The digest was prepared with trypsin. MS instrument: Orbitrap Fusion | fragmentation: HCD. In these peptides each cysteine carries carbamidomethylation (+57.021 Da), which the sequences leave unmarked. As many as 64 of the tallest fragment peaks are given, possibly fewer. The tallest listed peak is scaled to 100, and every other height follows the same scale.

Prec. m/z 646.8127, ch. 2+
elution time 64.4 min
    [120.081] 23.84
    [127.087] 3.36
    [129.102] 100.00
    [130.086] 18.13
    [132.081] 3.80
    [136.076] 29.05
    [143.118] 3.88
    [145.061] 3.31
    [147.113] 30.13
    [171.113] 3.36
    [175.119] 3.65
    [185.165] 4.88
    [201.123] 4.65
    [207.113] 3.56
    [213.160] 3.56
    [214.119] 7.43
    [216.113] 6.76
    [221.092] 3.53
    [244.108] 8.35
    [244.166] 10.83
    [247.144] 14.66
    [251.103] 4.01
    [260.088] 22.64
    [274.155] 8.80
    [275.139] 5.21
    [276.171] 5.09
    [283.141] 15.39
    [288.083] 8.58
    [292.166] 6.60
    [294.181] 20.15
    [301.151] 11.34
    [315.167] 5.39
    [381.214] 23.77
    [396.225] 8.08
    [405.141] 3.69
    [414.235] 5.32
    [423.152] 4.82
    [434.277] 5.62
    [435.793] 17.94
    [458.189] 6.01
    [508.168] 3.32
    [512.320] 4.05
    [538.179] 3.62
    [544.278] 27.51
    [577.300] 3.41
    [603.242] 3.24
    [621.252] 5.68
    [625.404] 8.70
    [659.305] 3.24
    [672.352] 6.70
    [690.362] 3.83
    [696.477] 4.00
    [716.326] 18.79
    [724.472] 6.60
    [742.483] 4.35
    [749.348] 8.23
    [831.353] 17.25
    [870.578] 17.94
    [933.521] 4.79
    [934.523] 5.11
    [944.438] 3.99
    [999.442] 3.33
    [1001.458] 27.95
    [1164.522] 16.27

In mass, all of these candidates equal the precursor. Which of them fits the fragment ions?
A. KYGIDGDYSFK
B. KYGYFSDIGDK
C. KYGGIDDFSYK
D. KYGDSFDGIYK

Answer: A, KYGIDGDYSFK.

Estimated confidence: near certain
Marked peaks: imm(F) at 120.081, y(1)-H2O at 129.102, y(1)-NH3 at 130.086, imm(Y) at 136.076, int GI-CO at 143.118, y(1) at 147.113, int GI at 171.113, int YG at 221.092, int YS at 251.103, b(2)-H2O at 274.155, b(2)-NH3 at 275.139, y(2)-H2O at 276.171, int DGD at 288.083, b(2) at 292.166, y(2) at 294.181, y(3) at 381.214, int GDYS at 423.152, y(4) at 544.278, b(5) at 577.300, y(5) at 659.305, y(6) at 716.326, b(7) at 749.348, y(7) at 831.353, y(8) at 944.438, b(9) at 999.442, y(9) at 1001.458, y(10) at 1164.522